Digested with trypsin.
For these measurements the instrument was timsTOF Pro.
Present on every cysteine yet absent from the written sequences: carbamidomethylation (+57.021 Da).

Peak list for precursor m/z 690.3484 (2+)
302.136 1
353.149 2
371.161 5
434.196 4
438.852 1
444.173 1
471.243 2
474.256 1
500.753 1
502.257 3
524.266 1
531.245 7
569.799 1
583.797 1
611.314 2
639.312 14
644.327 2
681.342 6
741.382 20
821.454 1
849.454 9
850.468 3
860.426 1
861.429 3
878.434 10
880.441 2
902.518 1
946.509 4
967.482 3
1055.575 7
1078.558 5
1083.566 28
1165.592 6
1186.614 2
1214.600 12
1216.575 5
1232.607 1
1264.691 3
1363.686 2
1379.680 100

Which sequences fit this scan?
DVSSIHPLPHMF (0.99)

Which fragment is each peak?
302.136 [b3], 371.161 [b4-H2O], 434.196 [y3], 474.256 [a5], 502.257 [b5], 531.245 [y4], 639.312 [b6], 644.327 [y5], 681.342 [precursor-H2O 2+], 741.382 [y6], 821.454 [a8], 849.454 [b8], 878.434 [y7], 946.509 [b9], 1055.575 [a10], 1078.558 [y9], 1083.566 [b10], 1165.592 [y10], 1186.614 [a11], 1214.600 [b11], 1379.680 [precursor]

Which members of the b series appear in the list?
b3, b5, b6, b8, b9, b10 and b11.

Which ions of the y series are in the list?
y3, y4, y5, y6, y7, y9 and y10.